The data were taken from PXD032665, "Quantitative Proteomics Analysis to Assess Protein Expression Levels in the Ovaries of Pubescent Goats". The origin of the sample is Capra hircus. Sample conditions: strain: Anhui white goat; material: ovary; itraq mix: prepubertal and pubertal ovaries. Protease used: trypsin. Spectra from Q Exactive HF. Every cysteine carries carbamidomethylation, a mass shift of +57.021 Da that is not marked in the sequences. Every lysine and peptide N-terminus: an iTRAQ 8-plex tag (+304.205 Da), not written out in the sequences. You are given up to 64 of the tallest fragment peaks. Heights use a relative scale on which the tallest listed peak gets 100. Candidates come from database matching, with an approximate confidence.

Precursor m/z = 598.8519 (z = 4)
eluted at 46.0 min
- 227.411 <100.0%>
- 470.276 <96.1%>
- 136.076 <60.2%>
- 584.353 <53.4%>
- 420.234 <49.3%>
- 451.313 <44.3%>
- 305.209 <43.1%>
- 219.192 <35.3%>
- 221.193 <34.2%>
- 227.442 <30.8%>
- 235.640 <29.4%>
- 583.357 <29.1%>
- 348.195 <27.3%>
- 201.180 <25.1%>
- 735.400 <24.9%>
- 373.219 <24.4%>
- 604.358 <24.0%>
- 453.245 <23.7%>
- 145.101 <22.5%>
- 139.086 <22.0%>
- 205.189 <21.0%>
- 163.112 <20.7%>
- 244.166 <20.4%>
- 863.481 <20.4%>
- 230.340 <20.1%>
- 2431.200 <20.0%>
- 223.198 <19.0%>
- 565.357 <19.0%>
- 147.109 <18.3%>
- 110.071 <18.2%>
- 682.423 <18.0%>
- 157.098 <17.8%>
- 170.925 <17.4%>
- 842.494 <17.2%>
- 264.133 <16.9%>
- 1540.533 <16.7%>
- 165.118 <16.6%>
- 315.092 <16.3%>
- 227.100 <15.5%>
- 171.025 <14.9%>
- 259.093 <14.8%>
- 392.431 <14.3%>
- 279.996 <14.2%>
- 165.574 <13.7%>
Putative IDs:
- DIAMKPPSVYVLPPTR, 0.99
Modifications: only the fixed ones | Elemental formula: C96[13C]14H182N26[15N]2O28S | Monoisotopic mass: 2391.3809 Da | Precursor error: -1.0 ppm | Backbone bonds with an ion: 8 of 15 | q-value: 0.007 | Stretches of unproven order: I2-A3, P6-Y10, P14-R16
Peak assignments: immonium Y (136.08), y4 2+ (235.64), y3 (373.22), b1 (420.23), y4-NH3 (453.25), y4 (470.28), y5 (583.36), b5 2+ (584.35), b3 (604.36), y6 (682.42), b4 (735.40)